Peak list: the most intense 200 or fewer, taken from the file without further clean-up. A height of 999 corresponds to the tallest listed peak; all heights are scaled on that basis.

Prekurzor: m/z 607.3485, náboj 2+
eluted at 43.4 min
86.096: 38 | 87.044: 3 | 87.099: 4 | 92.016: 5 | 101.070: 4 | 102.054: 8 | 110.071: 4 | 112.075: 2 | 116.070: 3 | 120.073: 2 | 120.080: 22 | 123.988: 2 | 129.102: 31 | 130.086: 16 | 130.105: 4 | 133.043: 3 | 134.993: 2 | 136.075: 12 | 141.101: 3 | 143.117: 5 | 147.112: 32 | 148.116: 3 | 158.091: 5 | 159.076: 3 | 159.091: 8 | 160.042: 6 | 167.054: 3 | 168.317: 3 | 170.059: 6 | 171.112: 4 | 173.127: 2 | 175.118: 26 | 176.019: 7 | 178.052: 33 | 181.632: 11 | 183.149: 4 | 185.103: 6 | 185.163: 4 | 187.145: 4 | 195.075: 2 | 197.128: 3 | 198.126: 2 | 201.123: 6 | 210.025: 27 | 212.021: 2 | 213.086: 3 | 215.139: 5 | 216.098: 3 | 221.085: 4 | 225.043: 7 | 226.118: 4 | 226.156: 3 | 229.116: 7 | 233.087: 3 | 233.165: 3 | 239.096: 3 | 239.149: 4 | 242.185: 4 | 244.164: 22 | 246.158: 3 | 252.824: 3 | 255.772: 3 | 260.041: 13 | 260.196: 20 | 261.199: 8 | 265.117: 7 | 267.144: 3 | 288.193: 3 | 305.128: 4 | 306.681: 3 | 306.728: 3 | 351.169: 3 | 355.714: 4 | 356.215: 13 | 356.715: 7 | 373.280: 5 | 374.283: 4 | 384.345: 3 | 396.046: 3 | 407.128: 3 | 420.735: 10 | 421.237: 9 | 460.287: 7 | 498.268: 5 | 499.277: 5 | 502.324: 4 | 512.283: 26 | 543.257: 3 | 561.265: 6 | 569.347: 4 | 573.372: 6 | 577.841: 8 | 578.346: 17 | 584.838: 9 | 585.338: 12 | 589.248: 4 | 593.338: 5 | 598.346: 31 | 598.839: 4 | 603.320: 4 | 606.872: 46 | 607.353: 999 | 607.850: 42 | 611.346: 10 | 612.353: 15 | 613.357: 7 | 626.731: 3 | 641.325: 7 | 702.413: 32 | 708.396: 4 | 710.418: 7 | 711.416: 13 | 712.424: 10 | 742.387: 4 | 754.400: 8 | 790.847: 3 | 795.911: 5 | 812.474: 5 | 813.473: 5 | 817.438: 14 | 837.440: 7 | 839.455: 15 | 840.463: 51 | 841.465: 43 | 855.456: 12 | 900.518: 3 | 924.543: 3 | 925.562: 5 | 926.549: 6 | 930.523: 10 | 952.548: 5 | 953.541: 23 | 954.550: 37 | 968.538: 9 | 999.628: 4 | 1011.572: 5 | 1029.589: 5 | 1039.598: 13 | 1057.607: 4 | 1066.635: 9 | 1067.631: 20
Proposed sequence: [+27.9949]-RVLDELTLAR, highly likely
Elemental formula: C52H92N16O17; Theoretical neutral mass: 1212.6826 Da; Precursor error: -0.2 ppm; Intensity explained: 12%; Bond coverage: 9 of 9; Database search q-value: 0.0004; Neutral mass: 1212.682 Da
Interpreted peaks: imm(L/I) = 86.096, imm(L/I) 13C = 87.099, imm(E) = 102.054, y1-NH3 = 158.091, y1 = 175.118, b1 = 185.103, y2 = 246.158, b2-NH3 = 267.144, y4 = 460.287, b4 = 512.283, y5 = 573.372, p-H2O(2+) = 598.346, p-NH3(2+) = 598.839, b5 = 641.325, y6 = 702.413, b6 = 754.400, y7 = 817.438, b7-H2O = 837.440, b7 = 855.456, y8 = 930.523, b8 = 968.538, y9-H2O = 1011.572, y9 = 1029.589

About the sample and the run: The biological material was derived from Mus musculus. Sample conditions: material: keratinocytes; genotype: Cre-inducible TurboID-MAP3K1 transgenic. Protease: trypsin. Fragmentation: HCD; instrument: Orbitrap Eclipse.